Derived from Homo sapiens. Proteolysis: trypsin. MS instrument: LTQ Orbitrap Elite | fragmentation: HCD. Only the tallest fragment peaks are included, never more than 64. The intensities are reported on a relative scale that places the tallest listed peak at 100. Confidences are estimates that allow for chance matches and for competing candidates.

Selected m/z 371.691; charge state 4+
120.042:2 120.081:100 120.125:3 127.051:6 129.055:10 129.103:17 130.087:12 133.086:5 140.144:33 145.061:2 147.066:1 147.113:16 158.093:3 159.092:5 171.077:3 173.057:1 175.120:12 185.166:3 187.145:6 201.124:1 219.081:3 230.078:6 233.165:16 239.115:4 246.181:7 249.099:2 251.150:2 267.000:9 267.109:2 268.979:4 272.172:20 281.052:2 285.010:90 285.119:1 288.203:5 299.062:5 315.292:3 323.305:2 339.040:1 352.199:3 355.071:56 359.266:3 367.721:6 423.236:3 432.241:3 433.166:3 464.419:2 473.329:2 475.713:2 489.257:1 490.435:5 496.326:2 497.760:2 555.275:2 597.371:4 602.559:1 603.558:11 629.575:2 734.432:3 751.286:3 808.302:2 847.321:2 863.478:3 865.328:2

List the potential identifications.
FLGGDMEHTHLVK, very strong, 99%

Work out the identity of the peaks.
imm. F 120.081 | y1-H2O 129.103 | y1-NH3 130.087 | y1 147.113 | int GGD 230.078 | a2 233.165 | y2 246.181 | int THL 352.199 | y3 359.266 | y6++ 367.721 | y7-H2O++ 423.236 | y7++ 432.241 | int HTHL 489.257 | y4 496.326 | y8++ 497.760 | y9++ 555.275 | y5 597.371 | y6 734.432 | y7 863.478

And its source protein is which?
Protein Red (IK, Q13123), residues 152 to 164.

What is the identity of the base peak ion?
That's imm. F at m/z 120.081, in other words the immonium ion of phenylalanine.